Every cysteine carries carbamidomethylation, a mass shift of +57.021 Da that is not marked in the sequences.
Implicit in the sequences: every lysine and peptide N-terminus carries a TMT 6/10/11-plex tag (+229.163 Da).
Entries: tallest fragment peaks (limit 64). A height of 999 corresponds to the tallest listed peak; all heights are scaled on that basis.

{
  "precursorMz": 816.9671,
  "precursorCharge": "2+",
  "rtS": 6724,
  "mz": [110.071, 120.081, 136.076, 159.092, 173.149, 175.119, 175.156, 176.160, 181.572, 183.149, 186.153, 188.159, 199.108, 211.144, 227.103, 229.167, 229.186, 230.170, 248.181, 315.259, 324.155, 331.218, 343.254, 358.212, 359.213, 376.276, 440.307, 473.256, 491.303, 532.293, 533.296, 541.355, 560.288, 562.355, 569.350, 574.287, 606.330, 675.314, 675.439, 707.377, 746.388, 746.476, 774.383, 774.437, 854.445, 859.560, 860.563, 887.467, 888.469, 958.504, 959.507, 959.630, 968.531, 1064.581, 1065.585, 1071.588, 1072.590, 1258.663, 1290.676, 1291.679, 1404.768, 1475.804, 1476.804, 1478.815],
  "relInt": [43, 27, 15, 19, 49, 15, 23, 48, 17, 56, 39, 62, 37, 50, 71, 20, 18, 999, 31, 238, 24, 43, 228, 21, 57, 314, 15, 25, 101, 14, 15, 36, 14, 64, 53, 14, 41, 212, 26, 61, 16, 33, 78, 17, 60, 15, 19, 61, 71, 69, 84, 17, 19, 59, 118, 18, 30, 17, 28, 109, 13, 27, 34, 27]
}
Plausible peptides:
- LPEPLFTDDK (prob. 0.90)
PTMs: only the fixed ones; Molecular formula: C70[13C]8H123N13[15N]2O22; Explained intensity: 54%; Precursor neutral mass: 1631.920 Da; Residues whose order the peaks leave open: P4-L5
Marked peaks:
120.081 Imm-F
230.170 intact tag
315.259 a1
324.155 int PEP
343.254 b1
358.212 int PLF
376.276 y1
440.307 b2
491.303 y2
541.355 a3
569.350 b3
574.287 int PLFTD
606.330 y3
707.377 y4
854.445 y5
1064.581 y7
1290.676 y9

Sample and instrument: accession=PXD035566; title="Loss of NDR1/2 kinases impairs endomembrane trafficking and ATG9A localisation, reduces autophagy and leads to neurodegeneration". The specimen is from Mus musculus. The sample: strain: C57BL/6J background; material: hippocampus; time: postnatal day 20; extract: total proteome (phospho-enrichment flow-through), high-pH reversed-phase fraction; tmt mix: 5 control and 5 Ndr1/2 double knockout hippocampi; fraction: high-pH fraction 4. Proteins were cut into peptides with trypsin. Which instrument and fragmentation? Orbitrap Eclipse and HCD.